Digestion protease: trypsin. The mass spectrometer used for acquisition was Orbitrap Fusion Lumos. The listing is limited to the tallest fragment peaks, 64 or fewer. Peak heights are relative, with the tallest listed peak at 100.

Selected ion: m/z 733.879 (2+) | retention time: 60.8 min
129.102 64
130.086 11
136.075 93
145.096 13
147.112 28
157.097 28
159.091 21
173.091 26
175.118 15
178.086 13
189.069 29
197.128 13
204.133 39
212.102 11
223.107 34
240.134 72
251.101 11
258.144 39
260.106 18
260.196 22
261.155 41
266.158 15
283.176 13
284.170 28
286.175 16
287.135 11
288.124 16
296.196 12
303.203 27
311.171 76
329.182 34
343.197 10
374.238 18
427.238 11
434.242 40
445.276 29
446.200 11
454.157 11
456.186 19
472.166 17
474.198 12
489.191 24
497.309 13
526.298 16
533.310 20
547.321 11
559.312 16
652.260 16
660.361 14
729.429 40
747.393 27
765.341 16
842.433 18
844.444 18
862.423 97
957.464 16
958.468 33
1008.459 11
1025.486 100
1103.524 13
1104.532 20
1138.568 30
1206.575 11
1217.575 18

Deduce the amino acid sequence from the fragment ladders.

In neutral form, the 2+ precursor at m/z 733.879 has a mass of 1465.743 Da.

The y ladder begins at 19.018 (water plus a proton) and is read from the C-terminus:
y1 147.112: +128.094 = K
y2 261.155: +114.043 = N
y3 374.238: +113.083 = L/I
y4 445.276: +71.038 = A
y5 559.312: +114.036 = N
y6 660.361: +101.049 = T
y7 747.393: +87.032 = S
y8 862.423: +115.030 = perhaps D
y9 1025.486: +163.063 = Y
y10 1138.568: +113.082 = L/I
What is left from the last y ion to MH+: 328.18 = an unread stretch

b series | from N-terminus | start H+ (1.007):
b? 157.097: +156.090 = a mass that would fit R, or G + V
b? 258.144: +101.047 = T
b? 329.182: +71.038 = A

Together the steps give [156.090 Da]TALY[115.030 Da]STNALNK, with each open stretch written as its mass. Read L as L or I.

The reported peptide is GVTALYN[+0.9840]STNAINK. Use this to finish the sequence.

156.090 Da is GV, whose residues add up to 156.090.
115.030 Da is N[+0.9840], whose residues add up to 115.027.
Peptide mass: 1465.741 Da (calculated).

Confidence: very strong
Peaks accounted for: 1025.486 = y9; 862.423 = y8; 136.075 = immonium Y; 311.171 = b4-18; 240.134 = b3-18; 129.102 = a2; 261.155 = y2; 258.144 = b3; 329.182 = b4; 1138.568 = y10; 445.276 = y4; 157.097 = b2; 147.112 = y1; 747.393 = y7; 173.091 = internal TA; 374.238 = y3; 286.175 = internal TAL; 559.312 = y5; 660.361 = y6; 145.096 = internal TA-28; 1008.459 = y9-17; 130.086 = y1-17; 287.135 = internal TNA